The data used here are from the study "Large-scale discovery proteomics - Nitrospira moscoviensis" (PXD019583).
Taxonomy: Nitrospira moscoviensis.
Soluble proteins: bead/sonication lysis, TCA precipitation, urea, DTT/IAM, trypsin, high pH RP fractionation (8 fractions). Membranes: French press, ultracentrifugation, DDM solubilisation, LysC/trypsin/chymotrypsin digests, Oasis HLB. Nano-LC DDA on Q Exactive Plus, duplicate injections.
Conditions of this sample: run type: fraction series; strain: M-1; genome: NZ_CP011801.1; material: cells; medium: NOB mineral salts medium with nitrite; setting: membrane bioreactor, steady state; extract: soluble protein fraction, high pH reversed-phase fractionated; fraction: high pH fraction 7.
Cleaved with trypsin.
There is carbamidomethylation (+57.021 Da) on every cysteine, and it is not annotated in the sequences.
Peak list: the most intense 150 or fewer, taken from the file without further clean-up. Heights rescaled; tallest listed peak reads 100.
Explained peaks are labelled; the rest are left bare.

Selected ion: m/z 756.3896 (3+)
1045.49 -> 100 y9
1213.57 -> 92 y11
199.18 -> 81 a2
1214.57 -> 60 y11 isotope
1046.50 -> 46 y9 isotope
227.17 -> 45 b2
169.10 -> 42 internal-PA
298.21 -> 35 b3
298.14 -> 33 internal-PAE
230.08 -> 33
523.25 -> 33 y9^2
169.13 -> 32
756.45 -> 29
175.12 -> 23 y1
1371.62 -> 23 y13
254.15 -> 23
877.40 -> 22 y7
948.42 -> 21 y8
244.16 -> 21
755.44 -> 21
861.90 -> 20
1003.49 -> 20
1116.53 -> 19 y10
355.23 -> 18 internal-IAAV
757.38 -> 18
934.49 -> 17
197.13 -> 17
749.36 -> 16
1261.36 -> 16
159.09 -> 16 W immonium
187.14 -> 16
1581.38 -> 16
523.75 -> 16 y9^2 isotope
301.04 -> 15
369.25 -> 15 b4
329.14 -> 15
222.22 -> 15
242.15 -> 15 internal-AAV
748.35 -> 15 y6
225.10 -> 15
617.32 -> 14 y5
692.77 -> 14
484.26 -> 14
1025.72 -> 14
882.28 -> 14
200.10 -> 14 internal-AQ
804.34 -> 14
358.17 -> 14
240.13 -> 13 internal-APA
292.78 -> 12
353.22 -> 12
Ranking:
* IIAAVSAAAQGTPAPAEMAQWGR [99%]
Mods: none
Chemical formula: C99H159N29O30S
Calculated monoisotopic mass: 2266.1528 Da
Mass error: -2.6 ppm
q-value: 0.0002
Measured neutral mass: 2266.147 Da
Order not fixed by the main ion series: V5-Q10, G11-T12, A19-G22